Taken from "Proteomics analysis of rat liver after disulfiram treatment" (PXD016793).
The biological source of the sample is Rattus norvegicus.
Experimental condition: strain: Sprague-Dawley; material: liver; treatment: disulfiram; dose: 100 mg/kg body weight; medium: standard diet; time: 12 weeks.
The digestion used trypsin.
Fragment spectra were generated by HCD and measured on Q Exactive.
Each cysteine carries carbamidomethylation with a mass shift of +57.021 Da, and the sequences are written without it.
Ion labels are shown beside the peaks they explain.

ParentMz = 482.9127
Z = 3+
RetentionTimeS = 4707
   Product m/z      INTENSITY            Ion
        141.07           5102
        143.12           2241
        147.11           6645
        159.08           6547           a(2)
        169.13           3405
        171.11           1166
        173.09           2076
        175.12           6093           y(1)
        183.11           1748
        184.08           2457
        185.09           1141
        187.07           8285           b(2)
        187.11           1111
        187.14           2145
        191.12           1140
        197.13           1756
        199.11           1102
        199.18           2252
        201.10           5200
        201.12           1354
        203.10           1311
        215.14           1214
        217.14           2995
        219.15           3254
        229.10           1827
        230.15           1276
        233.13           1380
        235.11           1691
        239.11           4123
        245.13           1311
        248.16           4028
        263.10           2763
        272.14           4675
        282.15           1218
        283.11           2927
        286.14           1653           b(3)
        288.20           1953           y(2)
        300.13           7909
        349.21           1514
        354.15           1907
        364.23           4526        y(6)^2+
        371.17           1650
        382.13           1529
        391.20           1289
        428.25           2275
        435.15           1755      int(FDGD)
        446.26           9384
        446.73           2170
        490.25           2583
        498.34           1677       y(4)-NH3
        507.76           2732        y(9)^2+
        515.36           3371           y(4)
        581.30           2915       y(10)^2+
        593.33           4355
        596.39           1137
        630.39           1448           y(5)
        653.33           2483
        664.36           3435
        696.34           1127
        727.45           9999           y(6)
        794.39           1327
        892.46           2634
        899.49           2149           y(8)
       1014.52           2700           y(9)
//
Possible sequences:
1) GEVFDGDPDKVLR 0.99
Mods: none
Chemical formula: C63H99N17O22
Theoretical neutral mass: 1445.7151 Da
Error: +0.8 ppm
Backbone bonds with an ion: 9 of 12
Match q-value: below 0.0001
Protein: Mitochondrial import inner membrane translocase subunit TIM44 (Timm44, O35094)
Protein's organism: Rattus norvegicus